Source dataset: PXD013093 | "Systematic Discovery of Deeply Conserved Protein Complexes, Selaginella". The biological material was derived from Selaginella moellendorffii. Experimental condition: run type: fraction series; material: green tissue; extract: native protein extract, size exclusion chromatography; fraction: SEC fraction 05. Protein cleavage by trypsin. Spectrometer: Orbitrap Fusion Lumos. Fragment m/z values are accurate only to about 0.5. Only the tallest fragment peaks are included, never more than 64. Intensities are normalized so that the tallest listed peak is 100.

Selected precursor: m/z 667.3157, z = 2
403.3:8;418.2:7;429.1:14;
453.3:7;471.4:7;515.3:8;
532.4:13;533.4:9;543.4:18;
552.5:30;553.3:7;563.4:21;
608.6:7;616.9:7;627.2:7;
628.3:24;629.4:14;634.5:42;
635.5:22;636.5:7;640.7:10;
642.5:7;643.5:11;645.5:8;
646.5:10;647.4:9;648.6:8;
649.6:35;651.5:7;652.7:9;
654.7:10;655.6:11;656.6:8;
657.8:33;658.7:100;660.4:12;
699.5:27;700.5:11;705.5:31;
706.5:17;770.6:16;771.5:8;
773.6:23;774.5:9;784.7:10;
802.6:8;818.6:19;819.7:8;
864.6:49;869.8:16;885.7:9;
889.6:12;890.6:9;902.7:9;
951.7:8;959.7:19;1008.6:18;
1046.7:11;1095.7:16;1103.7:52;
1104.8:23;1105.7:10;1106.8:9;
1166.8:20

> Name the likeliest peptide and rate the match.
TEGSGELQELDR
Reliability: almost certain, 99%

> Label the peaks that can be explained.
y3 = 403.3; y4 = 532.4; y5 = 660.4; y6 = 773.6; y7 = 902.7; y8 = 959.7; y9 = 1046.7; y10 = 1103.7; y10++ = 552.5; y11++ = 616.9; b8 = 802.6; y5-H2O = 642.5; y5-NH3 = 643.5; y8-H2O++ = 471.4; b8-H2O = 784.7; b6-H2O or y10-H2O++ = 543.4; p-H2O++ = 658.7; y6 iso1 = 774.5; y10 iso1 = 1104.8

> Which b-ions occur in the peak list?
b8.